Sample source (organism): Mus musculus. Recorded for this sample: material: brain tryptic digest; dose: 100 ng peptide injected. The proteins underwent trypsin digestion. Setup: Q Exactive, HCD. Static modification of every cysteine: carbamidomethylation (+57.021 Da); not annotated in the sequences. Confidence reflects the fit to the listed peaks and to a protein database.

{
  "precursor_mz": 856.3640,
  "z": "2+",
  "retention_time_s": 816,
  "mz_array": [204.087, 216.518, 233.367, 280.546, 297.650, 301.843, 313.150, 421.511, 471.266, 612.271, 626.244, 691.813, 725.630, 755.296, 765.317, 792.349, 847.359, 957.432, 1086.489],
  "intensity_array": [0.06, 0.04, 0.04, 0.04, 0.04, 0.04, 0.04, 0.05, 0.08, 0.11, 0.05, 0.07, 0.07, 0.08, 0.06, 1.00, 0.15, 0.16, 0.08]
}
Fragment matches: y5 = 471.266, y11 = 957.432, y12 = 1086.489, y13²⁺ = 612.271, b7 = 626.244, b8 = 755.296, p-H2O²⁺ = 847.359
Suggested sequence: SAGDASHEGGGAEDAAGPR
ID confidence: 0.60
Measured neutral mass: 1710.713 Da